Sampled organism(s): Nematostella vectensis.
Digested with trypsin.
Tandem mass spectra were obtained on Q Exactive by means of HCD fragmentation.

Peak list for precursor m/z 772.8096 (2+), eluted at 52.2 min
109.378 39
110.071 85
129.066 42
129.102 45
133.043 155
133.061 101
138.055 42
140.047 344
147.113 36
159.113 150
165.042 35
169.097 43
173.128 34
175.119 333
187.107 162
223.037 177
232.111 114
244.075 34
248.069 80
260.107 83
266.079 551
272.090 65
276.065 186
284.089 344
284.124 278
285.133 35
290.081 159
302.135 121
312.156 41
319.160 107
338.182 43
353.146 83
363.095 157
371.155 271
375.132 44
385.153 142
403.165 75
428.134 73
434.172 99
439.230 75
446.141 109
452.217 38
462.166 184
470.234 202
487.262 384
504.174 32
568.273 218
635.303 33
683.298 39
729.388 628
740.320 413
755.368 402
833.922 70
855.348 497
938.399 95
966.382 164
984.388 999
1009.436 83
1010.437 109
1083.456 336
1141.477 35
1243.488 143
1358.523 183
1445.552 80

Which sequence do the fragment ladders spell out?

The neutral mass of the precursor (m/z 772.8096, 2+) is 1543.605 Da.

The y series goes from the C-terminus, and its starting value is water plus a proton (19.018):
y1 175.119: +156.101 = R
y2 338.182: +163.063 = Y
y3 439.230: +101.048 = T
y4 568.273: +129.043 = E
y5 683.298: +115.025 = D
y6 740.320: +57.022 = G
y7 855.348: +115.028 = D
y8 984.388: +129.040 = E
y9 1083.456: +99.068 = V
y10 1243.488: +160.032 = C(+57.02)
y11 1358.523: +115.035 = D
y12 1445.552: +87.029 = S
Step from the last y ion to MH+: 99.06 = V

From a start of one proton (1.007), the b ions read from the N-terminal end:
b2 187.107: +186.100 = a gap, perhaps S + V
b3 302.135: +115.028 = D
b4 462.166: +160.031 = C(+57.02)

The matched peptide reads VSDC(+57.02)VEDGDETYR and has a calculated mass of 1543.610 Da.

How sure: almost certain, 99%
Ions assigned: 984.388 = y8, 855.348 = y7, 740.320 = y6, 1083.456 = y9, 175.119 = y1, 284.124 = b3-H2O, 568.273 = y4, 276.065 = internal DC(+57.02), 462.166 = b4, 1358.523 = y11, 966.382 = y8-H2O, 187.107 = b2, 363.095 = internal SDC(+57.02), 133.043 = C(cam) immonium, 159.113 = a2, 1243.488 = y10, 302.135 = b3, 232.111 = internal C(+57.02)V-CO, 434.172 = a4, 260.107 = internal C(+57.02)V, 248.069 = internal DC(+57.02)-CO, 1445.552 = y12, 439.230 = y3, 375.132 = internal DC(+57.02)V, 169.097 = b2-H2O, 338.182 = y2, 683.298 = y5, 504.174 = internal DC(+57.02)VE